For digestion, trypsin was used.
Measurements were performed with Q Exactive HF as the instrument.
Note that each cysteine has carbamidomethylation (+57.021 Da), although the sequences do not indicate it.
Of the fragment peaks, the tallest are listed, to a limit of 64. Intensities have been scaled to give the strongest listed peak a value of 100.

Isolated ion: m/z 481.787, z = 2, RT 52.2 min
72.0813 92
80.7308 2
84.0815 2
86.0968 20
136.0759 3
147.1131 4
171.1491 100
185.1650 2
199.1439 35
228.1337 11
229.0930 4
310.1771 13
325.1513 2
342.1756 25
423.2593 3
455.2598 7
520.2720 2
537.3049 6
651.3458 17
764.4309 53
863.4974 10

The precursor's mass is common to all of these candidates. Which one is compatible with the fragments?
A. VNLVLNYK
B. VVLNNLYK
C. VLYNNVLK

Candidate B: VVLNNLYK.

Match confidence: 0.99
What each peak is: y1 at 147.1131, y2 at 310.1771, y3 at 423.2593, y4 at 537.3049, y5 at 651.3458, y6 at 764.4309, y7 at 863.4974, b2 at 199.1439, y4-NH3 at 520.2720, a2 at 171.1491, int. LN at 228.1337, int. NN at 229.0930, int. LNN at 342.1756, int. LNNL at 455.2598, imm(V) at 72.0813, imm(K-NH3) at 84.0815, imm(L/I) at 86.0968, imm(Y) at 136.0759